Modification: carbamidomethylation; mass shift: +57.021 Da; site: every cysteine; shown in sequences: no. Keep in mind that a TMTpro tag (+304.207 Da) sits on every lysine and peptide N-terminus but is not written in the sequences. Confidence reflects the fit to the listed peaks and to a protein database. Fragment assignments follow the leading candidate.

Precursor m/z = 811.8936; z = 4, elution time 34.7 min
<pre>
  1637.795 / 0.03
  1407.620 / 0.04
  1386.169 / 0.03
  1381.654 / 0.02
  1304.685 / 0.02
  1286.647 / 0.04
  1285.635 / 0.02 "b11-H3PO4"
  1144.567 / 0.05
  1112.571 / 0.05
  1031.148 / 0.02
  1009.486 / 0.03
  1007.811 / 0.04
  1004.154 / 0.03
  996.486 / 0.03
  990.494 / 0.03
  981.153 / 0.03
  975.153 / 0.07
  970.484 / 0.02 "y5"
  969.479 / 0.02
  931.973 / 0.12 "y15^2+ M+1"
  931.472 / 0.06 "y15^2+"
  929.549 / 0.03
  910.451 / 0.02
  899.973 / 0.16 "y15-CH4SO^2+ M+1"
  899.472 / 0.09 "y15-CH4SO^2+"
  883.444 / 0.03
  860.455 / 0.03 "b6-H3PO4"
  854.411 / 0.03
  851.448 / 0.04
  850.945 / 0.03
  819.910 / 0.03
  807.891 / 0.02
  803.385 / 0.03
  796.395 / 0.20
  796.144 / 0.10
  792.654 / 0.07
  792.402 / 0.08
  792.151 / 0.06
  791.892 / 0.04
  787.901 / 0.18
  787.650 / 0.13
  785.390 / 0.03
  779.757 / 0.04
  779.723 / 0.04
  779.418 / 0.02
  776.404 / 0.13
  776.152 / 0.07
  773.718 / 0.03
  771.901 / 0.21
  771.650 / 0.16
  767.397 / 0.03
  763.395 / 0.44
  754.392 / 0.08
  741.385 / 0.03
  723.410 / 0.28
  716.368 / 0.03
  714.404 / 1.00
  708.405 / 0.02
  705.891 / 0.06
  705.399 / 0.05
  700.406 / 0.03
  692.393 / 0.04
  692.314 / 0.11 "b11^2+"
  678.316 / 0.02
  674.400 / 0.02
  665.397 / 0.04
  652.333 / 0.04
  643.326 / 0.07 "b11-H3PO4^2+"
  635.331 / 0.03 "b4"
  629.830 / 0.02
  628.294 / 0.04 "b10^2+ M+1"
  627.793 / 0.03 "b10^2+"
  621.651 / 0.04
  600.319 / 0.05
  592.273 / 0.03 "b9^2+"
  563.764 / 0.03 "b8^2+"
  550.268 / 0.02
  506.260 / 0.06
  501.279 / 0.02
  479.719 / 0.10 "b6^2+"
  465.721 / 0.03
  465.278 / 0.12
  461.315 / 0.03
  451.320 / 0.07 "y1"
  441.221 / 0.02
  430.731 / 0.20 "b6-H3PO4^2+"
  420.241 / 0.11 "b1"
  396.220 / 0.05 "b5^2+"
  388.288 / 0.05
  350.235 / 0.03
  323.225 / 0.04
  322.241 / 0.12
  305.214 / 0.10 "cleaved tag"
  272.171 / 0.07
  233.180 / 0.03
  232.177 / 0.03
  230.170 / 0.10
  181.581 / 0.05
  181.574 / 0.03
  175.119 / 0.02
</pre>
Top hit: DSGARS(ph)PAGAEPPSAAAPSGREM(ox)ENK (0.90)
Molecular formula: C118[13C]14H217N36[15N]4O50PS
Monoisotopic mass: 3243.5477 Da
Error: -0.7 ppm
Explained intensity: 21%
Backbone bonds with an ion: 10 of 25
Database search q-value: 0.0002
Protein: Mitogen-activated protein kinase kinase kinase 1 (Map3k1, P53349)
Residues: 137-162
Neutral mass: 3243.545 Da
Residues the ladder does not order: S2-A4, P7-A8, P12-R21, E22-N25

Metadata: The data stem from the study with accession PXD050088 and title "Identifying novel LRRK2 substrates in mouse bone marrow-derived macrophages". The sample derives from Mus musculus. The sample: material: bone marrow-derived macrophages. Proteins were cut into peptides with trypsin. Fragmentation: HCD; instrument: Orbitrap Eclipse.